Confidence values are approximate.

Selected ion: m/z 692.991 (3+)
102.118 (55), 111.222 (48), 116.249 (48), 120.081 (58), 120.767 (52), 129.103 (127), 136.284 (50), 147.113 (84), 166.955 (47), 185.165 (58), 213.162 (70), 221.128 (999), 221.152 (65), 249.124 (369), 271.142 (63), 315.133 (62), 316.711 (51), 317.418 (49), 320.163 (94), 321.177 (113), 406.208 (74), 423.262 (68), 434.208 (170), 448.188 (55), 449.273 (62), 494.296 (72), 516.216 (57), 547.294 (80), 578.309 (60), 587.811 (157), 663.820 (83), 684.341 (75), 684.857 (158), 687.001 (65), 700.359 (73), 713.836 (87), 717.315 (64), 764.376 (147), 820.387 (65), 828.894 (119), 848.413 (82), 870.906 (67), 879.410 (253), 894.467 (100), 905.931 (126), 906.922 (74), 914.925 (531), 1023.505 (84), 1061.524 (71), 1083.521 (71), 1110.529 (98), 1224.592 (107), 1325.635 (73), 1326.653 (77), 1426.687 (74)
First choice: TFATETTTNSETNTEKSSK [secure, 99%]
Formula: C84H137N23O38; Calculated monoisotopic mass: 2075.9495 Da; Explained intensity: 60%; Cleavages seen: 13 of 18; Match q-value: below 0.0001; Species: Cellulophaga lytica; Order not fixed by the main ion series: T1-F2, E5-T6, T12-T14
Peak annotations: imm. F = 120.081 | y1-H2O = 129.103 | y1 = 147.113 | a2 = 221.128 | b2 = 249.124 | b3 = 320.163 | y3 = 321.177 | y4 = 449.273 | y5 = 578.309 | precursor-H2O 3+ = 687.001 | y13 2+ = 713.836 | y15 2+ = 828.894 | y16-NH3 2+ = 870.906 | y16 2+ = 879.410 | y8 = 894.467 | y17-H2O 2+ = 905.931 | y17 2+ = 914.925 | y9 = 1023.505 | y10 = 1110.529 | y11 = 1224.592 | y12 = 1325.635 | y13 = 1426.687

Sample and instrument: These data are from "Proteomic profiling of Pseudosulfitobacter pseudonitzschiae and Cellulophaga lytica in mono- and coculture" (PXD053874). Organisms in this study: Cellulophaga lytica and Pseudosulfitobacter pseudonitzschiae. Conditions of this sample: material: cells from agar colonies; medium: RMAR agar (1.2% agar). Digested with trypsin. Acquisition: HCD on Orbitrap Exploris 480.